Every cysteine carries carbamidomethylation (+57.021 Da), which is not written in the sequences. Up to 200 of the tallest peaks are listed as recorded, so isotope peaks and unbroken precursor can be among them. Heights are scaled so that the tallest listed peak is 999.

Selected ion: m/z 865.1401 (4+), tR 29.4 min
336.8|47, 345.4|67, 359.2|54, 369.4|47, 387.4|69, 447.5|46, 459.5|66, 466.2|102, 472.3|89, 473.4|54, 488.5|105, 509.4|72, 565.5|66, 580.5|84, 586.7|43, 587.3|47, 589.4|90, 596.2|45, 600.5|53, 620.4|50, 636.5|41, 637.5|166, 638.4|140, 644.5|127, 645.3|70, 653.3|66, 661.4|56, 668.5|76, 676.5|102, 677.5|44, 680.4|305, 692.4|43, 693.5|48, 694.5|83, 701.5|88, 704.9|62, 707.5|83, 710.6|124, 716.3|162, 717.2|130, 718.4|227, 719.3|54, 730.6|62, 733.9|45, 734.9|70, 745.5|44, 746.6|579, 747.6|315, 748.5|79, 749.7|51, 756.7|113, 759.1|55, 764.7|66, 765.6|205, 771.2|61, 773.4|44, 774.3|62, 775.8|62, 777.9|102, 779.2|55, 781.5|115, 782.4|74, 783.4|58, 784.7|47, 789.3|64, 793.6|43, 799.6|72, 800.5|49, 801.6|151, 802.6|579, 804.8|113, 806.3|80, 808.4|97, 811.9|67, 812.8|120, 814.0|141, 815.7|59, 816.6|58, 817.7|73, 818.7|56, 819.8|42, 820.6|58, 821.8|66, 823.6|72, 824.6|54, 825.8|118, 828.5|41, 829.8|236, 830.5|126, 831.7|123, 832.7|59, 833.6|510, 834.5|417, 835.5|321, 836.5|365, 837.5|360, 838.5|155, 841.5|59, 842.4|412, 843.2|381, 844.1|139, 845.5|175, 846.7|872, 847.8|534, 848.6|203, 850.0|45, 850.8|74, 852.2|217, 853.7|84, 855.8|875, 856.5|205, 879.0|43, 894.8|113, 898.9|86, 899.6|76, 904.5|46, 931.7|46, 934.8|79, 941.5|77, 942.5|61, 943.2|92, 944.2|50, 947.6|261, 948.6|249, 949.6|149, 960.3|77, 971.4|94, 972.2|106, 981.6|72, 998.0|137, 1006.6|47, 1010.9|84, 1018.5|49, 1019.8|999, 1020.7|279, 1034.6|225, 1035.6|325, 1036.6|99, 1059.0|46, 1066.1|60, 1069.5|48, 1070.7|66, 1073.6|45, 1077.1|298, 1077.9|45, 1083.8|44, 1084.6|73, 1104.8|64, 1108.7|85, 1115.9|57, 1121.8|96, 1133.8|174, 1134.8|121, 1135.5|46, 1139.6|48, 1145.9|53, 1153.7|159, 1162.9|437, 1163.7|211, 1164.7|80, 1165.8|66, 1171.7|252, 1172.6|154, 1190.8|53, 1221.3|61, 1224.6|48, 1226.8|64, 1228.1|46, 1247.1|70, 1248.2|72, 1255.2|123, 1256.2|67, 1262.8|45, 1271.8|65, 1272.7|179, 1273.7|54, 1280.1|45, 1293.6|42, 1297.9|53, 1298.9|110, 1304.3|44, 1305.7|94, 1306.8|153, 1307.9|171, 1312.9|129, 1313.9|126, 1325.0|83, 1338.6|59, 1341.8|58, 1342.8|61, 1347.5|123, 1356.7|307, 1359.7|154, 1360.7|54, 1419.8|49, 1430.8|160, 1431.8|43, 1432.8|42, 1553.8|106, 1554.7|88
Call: HAEQNGPVDGQGDNPGSQAAEHGADTAVPSDGDKK via the M+1 peak
ID confidence: 0.45
Other candidates: HAEQNGPVDGQGDN(+0.98)PGSQAAEHGADTAVPSDGDKK, 0.15; HAEQNGPVDGQGDNPGSQ(+0.98)AAEHGADTAVPSDGDKK, 0.10; something else, 0.30
What each peak is (top candidate):
447.5,y4
746.6,y7
845.5,y8
971.4,y20++
1019.8,y21++
680.4,y21+++
718.4,y22+++
756.7,y23+++
1162.9,y24++
1255.2,y26++
1312.9,y27++
580.5,b5
637.5,b6
833.6,b8
1305.7,b13
1419.8,b14
710.6,b14++
1306.8,b27++
747.6,y7 isotope

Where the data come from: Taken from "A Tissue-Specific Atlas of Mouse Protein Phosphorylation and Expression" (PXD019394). Sample origin: Mus musculus. Conditions of this sample: run type: fraction series; material: brain; extract: whole proteome, in-gel tryptic digest; fraction: 5. For digestion, trypsin was used. Acquired on LTQ Orbitrap with CID. The fragment scans are low resolution (about ±0.5 m/z).